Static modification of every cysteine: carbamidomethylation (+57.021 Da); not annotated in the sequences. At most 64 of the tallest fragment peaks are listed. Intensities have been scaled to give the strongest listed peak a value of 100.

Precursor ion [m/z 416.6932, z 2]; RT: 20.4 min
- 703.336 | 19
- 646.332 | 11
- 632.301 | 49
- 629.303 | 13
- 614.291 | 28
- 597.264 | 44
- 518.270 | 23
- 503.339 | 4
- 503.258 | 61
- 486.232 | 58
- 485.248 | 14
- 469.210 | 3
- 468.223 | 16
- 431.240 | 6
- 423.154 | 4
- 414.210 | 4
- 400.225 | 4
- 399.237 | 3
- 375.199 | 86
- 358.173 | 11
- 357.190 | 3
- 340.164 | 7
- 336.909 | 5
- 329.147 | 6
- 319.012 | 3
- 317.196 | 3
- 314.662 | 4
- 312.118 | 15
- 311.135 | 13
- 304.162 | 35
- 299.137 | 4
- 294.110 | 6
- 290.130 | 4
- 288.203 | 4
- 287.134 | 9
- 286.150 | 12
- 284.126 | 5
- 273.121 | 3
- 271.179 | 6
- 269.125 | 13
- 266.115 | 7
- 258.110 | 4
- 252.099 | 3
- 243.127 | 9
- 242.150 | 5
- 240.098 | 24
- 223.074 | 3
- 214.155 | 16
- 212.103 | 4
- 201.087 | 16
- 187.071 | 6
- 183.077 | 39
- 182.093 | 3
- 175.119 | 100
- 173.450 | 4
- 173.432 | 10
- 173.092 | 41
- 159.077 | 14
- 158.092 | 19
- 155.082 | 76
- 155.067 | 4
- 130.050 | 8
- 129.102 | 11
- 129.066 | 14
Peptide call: EAEQAER
P(correct): 99%
Other contenders: n/a
Modified residues: none | Formula: C32H53N11O15 | Error: -0.5 ppm | Bond coverage: 6 of 6 | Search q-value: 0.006 | Protein match: Apoptotic chromatin condensation inducer in the nucleus (Acin1, Q9JIX8) | Stretches of unproven order: none
What each peak is: y1+ = 175.12, y3+ = 375.20, y4+ = 503.26, y4-NH3+ = 486.23, y5+ = 632.30, a2+ = 173.09, b2-H2O+ = 183.08, y2+ = 304.16, y5-H2O+ = 614.29, int. EQ-H2O = 240.10, y6+ = 703.34, y1-NH3+ = 158.09, b2+ = 201.09, b3-H2O+ = 312.12, y4-H2O+ = 485.25, int. AEQ-H2O = 311.14, y2-H2O+ = 286.15, y3-NH3+ = 358.17, y2-NH3+ = 287.13, y4-H2O++ = 243.13, int. AEQ = 329.15, int. EQ = 258.11, y3-H2O+ = 357.19

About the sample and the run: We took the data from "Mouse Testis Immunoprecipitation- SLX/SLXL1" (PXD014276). Biological source: Mus musculus. Conditions of this sample: material: testis lysate; treatment: SLX/SLXL1 antibody immunoprecipitation. The digesting enzyme was trypsin. Fragmentation used: HCD.